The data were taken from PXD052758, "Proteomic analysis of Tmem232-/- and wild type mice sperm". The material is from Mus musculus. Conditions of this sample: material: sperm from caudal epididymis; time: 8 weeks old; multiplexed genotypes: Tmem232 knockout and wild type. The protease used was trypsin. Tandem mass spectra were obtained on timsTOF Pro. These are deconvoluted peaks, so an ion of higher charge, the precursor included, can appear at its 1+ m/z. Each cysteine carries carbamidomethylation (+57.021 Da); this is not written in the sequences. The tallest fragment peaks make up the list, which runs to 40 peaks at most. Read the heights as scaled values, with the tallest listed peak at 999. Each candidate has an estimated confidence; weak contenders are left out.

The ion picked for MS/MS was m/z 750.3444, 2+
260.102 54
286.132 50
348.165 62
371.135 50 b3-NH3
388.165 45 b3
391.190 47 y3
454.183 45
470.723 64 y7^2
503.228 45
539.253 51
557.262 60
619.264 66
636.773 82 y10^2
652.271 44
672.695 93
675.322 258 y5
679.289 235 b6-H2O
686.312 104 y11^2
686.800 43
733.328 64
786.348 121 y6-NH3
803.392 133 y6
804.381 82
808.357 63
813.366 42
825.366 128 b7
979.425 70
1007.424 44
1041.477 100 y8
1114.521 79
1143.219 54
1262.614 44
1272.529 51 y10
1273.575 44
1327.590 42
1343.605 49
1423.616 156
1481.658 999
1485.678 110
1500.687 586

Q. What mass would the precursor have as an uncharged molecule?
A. (m/z − 1.00728) × 2 = 1498.674 Da.

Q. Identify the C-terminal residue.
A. Residue: arginine (R).

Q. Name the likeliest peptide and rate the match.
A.
1. QVCATHQHFESR [0.99]

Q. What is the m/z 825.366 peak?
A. The identity of the m/z 825.366 peak is b7: the first 7 residues (QVCATHQ), charge 1+.

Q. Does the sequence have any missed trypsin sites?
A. It has none.